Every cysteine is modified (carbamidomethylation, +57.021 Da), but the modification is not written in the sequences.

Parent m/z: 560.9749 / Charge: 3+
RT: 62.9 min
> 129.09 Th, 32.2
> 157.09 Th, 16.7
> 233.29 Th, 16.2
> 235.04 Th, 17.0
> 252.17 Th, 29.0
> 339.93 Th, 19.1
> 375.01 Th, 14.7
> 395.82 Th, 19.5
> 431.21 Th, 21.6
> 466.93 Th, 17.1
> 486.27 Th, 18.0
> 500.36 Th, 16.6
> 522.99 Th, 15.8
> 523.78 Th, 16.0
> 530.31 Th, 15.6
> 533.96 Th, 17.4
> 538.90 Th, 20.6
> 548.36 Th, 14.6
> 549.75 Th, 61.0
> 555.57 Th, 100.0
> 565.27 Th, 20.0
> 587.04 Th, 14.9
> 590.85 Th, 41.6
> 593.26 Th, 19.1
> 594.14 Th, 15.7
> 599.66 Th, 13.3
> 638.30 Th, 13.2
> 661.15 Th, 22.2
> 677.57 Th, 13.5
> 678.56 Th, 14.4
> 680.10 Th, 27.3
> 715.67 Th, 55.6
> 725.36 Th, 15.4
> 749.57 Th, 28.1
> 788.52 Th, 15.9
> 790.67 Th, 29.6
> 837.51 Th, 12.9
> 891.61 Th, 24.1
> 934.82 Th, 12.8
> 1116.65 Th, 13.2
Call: NHALEIAAALKEMAAK
P(correct): 99%
Mods: none
Elemental formula: C73H125N21O22S
Calculated monoisotopic mass: 1679.9029 Da
Share of listed intensity explained: 41%
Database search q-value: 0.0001
Measured neutral mass: 1679.903 Da
Residues the ladder does not order: N1-H2, L4-E5, K11-K16
Peak identities:
715.67,y14++
129.09,y1-H2O
790.67,y7
252.17,b2
749.57,b7
680.10,y13++
891.61,b9
431.21,y8++
565.27,b5
395.82,y7++
339.93,b6++
466.93,y9++
548.36,b5-NH3
678.56,b6
677.57,y6
1116.65,y11

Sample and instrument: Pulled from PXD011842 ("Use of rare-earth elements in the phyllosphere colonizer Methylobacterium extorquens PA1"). Organism of origin: Methylorubrum extorquens PA1. Recorded for this sample: strain: PA1; material: bacterial cells. enzyme=trypsin. The fragmentation method was HCD, and the measurements were made on Orbitrap Fusion. Fragments were measured at unit resolution, so match them within 0.5 m/z.